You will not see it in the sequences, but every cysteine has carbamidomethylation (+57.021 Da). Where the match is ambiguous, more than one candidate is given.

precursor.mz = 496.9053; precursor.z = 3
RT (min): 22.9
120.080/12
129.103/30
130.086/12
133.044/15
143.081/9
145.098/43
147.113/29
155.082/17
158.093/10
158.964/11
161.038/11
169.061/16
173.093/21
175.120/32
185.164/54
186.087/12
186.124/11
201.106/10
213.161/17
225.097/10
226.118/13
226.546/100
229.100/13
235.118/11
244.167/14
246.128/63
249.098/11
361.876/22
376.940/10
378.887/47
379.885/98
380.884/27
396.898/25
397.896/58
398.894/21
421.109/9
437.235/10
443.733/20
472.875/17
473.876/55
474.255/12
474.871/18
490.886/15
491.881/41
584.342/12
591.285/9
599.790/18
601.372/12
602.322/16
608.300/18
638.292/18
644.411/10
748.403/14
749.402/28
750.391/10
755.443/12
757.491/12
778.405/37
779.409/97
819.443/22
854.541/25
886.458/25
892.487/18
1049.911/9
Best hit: CINSQHFQVAER, 90%
Calculated mass: 1487.6939 Da
Matched intensity: 17%
Backbone bonds with an ion: 5 of 11
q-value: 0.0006
Observed mass: 1487.694 Da
Order taken from the database: C1-I2, N3-Q5, Q8-E11
Fragment assignments:
120.08 → immonium F
133.04 → a(1)
158.09 → y(1)-NH3
175.12 → y(1)
246.13 → a(2)
443.73 → y(7)++
599.79 → y(10)-NH3++
602.32 → y(5)
608.30 → y(10)++
749.40 → y(6)
886.46 → y(7)

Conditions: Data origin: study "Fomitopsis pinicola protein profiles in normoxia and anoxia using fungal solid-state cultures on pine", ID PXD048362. This one is from Fomitopsis pinicola. Proteins were subjected to digestion with trypsin. MS/MS acquired on Orbitrap Exploris 480.